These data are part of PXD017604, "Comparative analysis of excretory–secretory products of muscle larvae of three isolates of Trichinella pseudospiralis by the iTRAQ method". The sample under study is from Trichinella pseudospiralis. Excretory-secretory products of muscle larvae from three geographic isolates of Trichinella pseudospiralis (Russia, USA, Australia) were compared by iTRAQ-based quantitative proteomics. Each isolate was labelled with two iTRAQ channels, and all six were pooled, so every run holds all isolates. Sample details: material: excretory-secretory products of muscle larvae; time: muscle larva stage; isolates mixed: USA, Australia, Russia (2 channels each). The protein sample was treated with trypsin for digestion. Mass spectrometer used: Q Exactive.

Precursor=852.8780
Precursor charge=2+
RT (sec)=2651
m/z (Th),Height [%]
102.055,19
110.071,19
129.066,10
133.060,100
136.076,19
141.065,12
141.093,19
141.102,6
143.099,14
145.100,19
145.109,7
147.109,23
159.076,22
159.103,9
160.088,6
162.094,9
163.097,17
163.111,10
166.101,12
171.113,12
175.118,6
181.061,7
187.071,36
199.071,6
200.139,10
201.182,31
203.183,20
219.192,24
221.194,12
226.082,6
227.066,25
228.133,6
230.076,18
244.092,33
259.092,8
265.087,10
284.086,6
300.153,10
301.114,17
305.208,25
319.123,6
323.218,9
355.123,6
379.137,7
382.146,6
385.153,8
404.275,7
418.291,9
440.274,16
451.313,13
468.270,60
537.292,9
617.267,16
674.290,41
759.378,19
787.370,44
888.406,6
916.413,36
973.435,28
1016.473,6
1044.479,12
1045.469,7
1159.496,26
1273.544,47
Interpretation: [iTRAQ8plex]-YC[Methylthio]GLEGADNIGEN
Confidence in the match: 0.99
Modifications: an iTRAQ 8-plex tag on the N-terminus and methylthio (MMTS) blocking on C2; Formula: C63[13C]7H109N18[15N]O26S2; Monoisotopic mass: 1703.7438 Da; Precursor error: -1.4 ppm; Matched intensity: 62%; Backbone bonds with an ion: 11 of 12; Source protein: GLIPR1-like protein 1 (GLIPR1L1, A0A0V1ECP8); Protein positions: 247-259; Organism: Trichinella pseudospiralis; Cleavage: one end was not made by the enzyme; Stretches of unproven order: G11-E12
Marked peaks: 102.055 = imm E, 129.066 = int(GA), 133.060 = y1, 136.076 = imm Y, 159.076 = int(EG-CO), 171.113 = int(GL), 187.071 = int(EG), 200.139 = int(NI-CO), 228.133 = int(NI), 230.076 = int(DN), 244.092 = y2-H2O, 300.153 = int(GLE), 301.114 = y3-H2O, 305.208 = cleaved tag, 319.123 = y3, 440.274 = a1, 468.270 = b1, 617.267 = b2, 674.290 = b3, 759.378 = a4, 787.370 = b4, 916.413 = b5, 973.435 = b6, 1016.473 = a7, 1044.479 = b7, 1159.496 = b8, 1273.544 = b9